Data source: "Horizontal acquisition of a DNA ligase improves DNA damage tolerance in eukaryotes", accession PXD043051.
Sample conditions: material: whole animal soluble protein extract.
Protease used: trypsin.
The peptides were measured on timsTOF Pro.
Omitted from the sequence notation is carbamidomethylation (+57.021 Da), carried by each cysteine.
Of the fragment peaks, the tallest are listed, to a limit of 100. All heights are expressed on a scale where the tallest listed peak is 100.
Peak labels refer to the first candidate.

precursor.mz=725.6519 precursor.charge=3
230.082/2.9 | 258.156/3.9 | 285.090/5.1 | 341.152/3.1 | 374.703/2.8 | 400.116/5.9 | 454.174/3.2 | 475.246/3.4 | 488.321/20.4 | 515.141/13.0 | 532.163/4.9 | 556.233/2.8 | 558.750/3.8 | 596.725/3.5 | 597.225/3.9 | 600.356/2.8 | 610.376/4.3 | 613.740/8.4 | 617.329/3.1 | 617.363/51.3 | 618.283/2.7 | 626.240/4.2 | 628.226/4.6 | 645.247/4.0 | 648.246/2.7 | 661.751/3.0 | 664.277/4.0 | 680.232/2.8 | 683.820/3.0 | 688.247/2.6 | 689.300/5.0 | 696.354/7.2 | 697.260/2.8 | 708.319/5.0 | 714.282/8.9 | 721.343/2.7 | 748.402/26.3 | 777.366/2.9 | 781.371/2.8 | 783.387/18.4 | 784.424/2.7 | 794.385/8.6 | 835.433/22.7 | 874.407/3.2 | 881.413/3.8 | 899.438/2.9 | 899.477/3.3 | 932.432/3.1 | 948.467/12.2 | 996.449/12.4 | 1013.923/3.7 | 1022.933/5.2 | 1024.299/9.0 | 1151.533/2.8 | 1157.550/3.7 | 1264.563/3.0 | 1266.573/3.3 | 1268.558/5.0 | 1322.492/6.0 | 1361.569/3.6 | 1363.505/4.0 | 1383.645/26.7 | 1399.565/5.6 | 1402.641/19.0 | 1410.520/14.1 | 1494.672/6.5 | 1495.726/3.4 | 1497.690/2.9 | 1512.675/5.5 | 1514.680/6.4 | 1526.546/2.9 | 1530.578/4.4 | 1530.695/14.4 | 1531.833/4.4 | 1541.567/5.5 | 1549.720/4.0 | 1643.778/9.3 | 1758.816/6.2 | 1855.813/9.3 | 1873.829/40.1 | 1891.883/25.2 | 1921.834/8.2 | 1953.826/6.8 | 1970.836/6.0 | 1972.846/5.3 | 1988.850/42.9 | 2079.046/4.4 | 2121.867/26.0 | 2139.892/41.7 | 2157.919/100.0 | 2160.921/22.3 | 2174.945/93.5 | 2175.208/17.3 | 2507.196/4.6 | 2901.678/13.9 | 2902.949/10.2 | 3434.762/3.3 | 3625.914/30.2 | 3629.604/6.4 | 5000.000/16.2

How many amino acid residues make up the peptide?
Its length is 18 residues.

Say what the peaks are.
* 374.70 = y6++
* 475.25 = y8++
* 488.32 = y4
* 532.16 = b4
* 556.23 = b9++
* 613.74 = b10++
* 617.36 = y5
* 645.25 = b5
* 661.75 = b11-H2O++
* 714.28 = b12++
* 748.40 = y6
* 835.43 = y7
* 1151.53 = y10
* 1322.49 = b11-H2O
* 1402.64 = y12
* 1410.52 = b12-NH3
* 1512.68 = y13-H2O
* 1530.70 = y13
* 1541.57 = b13-NH3
* 1643.78 = y14
* 1758.82 = y15
* 1855.81 = y16-H2O
* 1873.83 = y16
* 1970.84 = y17-H2O
* 1988.85 = y17
* 2174.95 = parent

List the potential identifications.
* WDDDLQHNSDNSMETLVR	confident

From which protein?
Nucleolar protein 6 (JYZ213_LOCUS20675, A0A814N863, Adineta steineri), residues 420 to 437 (shared; other genes: 5).

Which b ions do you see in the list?
b4, b5, b9, b10 and b12.

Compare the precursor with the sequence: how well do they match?
Calculated m/z: 725.6518; error: +0.2 ppm.

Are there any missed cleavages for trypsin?
None.